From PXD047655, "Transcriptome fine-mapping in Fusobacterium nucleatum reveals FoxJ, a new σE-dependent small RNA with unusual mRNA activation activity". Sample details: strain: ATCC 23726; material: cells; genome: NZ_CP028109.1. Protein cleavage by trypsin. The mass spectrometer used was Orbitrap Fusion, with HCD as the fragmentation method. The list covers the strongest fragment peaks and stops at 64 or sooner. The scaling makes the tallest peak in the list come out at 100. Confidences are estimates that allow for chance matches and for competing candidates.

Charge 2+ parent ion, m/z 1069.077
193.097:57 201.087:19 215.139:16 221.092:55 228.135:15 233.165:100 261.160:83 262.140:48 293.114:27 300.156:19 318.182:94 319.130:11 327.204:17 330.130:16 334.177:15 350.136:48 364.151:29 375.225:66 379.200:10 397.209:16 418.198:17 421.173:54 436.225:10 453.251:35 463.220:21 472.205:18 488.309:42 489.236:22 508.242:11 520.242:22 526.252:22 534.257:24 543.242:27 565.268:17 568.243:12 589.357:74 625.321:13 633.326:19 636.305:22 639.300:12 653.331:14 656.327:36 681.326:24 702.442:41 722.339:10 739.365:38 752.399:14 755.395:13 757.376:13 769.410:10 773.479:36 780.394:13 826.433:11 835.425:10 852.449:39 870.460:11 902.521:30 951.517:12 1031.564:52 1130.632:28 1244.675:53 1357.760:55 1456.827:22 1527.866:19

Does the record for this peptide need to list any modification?
Modifications to report: none.

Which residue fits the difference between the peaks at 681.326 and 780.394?
A residue mass of 99.068, that of valine (V), matches the observed gap of 99.068.

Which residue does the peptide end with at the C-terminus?
It is lysine (K).

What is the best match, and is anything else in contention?
FLGYEAVLNVEEALTILDK
Estimated probability: 99%

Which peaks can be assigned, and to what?
int(GY-CO) = 193.097, int(EA) = 201.087, int(LT) = 215.139, int(GY) = 221.092, int(LN) = 228.135, a(2) = 233.165, b(2) = 261.160, y(2) = 262.140, int(YE) = 293.114, int(EAV) = 300.156, b(3) = 318.182, int(VLN) = 327.204, int(EEA) = 330.130, int(LGY) = 334.177, int(GYE) = 350.136, int(YEA) = 364.151, y(3) = 375.225, int(GYEA) = 421.173, int(LGYE) = 463.220, int(NVEE) = 472.205, y(4) = 488.309, y(5) = 589.357, a(6) = 653.331, b(6) = 681.326, y(6) = 702.442, a(7) = 752.399, y(7) = 773.479, b(7) = 780.394, y(8) = 902.521, y(9) = 1031.564, y(10) = 1130.632, y(11) = 1244.675, y(12) = 1357.760, y(13) = 1456.827, y(14) = 1527.866

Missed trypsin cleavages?
No site was missed.